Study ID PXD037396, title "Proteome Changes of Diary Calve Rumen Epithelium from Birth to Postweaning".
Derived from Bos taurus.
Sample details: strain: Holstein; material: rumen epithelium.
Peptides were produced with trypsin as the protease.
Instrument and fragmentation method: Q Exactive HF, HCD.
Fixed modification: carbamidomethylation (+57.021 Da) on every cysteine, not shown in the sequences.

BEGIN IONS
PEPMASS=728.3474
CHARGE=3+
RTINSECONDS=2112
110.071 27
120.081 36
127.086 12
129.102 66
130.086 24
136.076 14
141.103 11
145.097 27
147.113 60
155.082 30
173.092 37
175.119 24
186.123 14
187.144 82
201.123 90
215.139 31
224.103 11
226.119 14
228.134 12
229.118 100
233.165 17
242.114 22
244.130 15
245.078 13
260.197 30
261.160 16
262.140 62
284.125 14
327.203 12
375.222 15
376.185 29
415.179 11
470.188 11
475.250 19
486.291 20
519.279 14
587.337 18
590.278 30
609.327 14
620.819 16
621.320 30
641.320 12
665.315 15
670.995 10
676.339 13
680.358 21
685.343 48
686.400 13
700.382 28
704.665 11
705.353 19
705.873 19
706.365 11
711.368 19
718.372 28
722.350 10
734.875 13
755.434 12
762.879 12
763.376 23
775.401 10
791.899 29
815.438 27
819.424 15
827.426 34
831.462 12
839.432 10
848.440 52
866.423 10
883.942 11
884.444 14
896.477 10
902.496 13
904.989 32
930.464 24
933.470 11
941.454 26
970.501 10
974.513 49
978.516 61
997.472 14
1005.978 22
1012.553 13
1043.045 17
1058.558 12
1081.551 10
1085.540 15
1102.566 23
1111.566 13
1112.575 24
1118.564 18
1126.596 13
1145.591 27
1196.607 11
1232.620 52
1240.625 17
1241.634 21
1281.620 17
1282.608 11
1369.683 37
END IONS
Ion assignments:
* 147.113 = y1 +K
* 475.250 = y4 +AQE
* 590.278 = y5 +D
* 718.372 = y6 +K
* 831.462 = y7 +L
* 902.496 = y8 +A
* 1118.564 = y10 +SE
* 1281.620 = y11 +Y
* 641.320 = y11^2
* 762.879 = y13^2 +DK
* 819.424 = y14^2 +L
* 883.942 = y15^2 +E
* 941.454 = y16^2 +D
* 1005.978 = y17^2 +E
* 173.092 = b2 +AT
* 129.102 = y1-18
* 130.086 = y1-17
* 997.472 = y17-17^2
* 155.082 = b2-18
* 284.125 = b3-18
* 145.097 = a2
* 722.350 = prec-18^3
* 136.076 = imm Y
* 884.444 = y15^2 iso1
Proposed sequence: ATEDELDKYSEALKDAQEK
Estimated probability: 99%
Runners-up: none found
Elemental formula: C92H147N23O38; Calculated monoisotopic mass: 2182.0277 Da; Mass error: -3.4 ppm; Taxon: Bos taurus; Neutral mass: 2182.020 Da; Stretches of unproven order: A1-T2, D7-K8, S10-E11, A16-E18
Probable second peptide in the scan: GPSLQGDLAVSGDIK (2+, m/z 728.89): b3 242.114, y2 260.197, y3 375.222, y5 519.279, y10 974.513, y11 1102.566